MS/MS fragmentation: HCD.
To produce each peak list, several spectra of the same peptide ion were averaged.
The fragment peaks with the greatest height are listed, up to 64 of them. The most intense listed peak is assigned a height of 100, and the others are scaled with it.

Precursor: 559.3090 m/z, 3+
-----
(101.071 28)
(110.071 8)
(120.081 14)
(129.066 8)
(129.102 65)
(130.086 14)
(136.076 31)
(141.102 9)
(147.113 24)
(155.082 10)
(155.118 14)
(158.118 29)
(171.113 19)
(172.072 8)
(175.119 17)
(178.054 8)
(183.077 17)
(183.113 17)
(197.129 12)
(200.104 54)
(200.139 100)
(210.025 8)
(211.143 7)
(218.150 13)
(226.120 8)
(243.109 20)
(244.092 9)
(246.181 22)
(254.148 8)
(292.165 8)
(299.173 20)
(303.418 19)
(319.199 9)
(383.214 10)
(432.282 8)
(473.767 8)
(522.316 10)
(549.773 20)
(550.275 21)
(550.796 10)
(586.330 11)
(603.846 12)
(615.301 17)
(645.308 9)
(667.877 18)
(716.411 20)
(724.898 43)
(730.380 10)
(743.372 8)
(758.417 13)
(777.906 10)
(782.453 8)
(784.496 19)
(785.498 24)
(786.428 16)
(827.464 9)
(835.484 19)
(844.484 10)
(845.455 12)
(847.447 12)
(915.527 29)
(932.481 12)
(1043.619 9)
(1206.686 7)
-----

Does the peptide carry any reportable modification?
No modification to report.

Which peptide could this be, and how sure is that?
NINGAYKAQGVQLTAK - near certain, 99%

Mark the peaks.
| m/z | ion |
|---|---|
| 101.071 | imm. Q |
| 129.102 | y1-H2O |
| 130.086 | y1-NH3 |
| 136.076 | imm. Y |
| 147.113 | y1 |
| 200.139 | a2 |
| 218.150 | y2 |
| 243.109 | int(NGA) |
| 319.199 | y3 |
| 432.282 | y4 |
| 522.316 | y10^2 |
| 603.846 | y11^2 |
| 667.877 | y13^2 |
| 724.898 | y14^2 |
| 827.464 | y8-NH3 |
| 844.484 | y8 |
| 915.527 | y9 |
| 1043.619 | y10 |
| 1206.686 | y11 |